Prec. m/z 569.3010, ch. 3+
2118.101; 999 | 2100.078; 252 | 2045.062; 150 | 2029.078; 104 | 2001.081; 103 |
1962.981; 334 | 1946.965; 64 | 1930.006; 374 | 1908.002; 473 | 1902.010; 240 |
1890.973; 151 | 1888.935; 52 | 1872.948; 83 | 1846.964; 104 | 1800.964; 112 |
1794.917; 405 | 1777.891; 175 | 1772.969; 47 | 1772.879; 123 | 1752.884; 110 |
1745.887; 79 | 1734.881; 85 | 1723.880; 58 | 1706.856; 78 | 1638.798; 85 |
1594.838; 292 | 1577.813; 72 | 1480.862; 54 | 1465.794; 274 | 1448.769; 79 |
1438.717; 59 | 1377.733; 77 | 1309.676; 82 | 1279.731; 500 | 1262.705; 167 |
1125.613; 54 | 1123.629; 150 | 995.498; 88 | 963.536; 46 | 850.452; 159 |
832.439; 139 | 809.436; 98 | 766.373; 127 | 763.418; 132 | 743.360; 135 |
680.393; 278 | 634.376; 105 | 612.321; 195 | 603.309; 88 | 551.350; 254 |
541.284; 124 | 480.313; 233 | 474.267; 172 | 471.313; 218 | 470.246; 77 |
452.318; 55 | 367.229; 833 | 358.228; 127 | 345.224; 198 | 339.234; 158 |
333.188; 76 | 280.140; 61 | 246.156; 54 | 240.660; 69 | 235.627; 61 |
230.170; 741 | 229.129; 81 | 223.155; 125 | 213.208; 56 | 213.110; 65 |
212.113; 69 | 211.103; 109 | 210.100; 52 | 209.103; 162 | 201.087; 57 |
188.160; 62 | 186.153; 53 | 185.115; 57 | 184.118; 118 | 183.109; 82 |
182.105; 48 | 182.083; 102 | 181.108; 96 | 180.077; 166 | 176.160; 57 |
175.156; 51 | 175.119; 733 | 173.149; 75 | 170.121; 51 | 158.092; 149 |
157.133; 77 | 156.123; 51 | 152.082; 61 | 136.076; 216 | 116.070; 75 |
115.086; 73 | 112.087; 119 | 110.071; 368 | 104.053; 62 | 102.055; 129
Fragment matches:
y1 175.119
y3 333.188
y4 470.246
y4++ 235.627
y5 541.284
y6 612.321
y7 743.360
b1 358.228
b2 471.313
b3 634.376
b4 763.418
b5 850.452
b6 963.536
y1-NH3 158.092
b5-H2O 832.439
Imm-E 102.055
Imm-M 104.053
Imm-H 110.071
Imm-R-NH3 112.087
Imm-Y 136.076
tag ion 230.170
Top hit: (tmt)-QLYESLMAAHASR [very strong, 98%]
Molecular formula: C71[13C]4H121N20[15N]O22S
Intensity explained: 26%
Backbone bonds with an ion: 11 of 12
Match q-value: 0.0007
Source protein: Protein MIX23 (MIX23, Q4VC31)
Position in protein: 55-67
Order taken from the database: A11-S12

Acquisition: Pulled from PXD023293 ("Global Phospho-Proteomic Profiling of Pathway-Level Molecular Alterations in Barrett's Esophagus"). The sample analysed here came from Homo sapiens. Pilot study mapping proteome and phosphoproteome changes in Barrett's esophagus lesions versus paired adjacent normal squamous tissue and biopsies from non-Barrett's patients. Two cohorts of ten biopsies each (discovery, deeply fractionated; validation, shallow) were TMT-multiplexed, with phosphopeptide enrichment. Recorded for this sample: material: esophageal biopsy; multiplexed: Barrett's esophagus, paired adjacent normal and non-Barrett's control biopsies. Digestion was done with trypsin. Data acquired on Q Exactive HF-X. Fragments with a clear isotope pattern were recalculated as singly charged ions.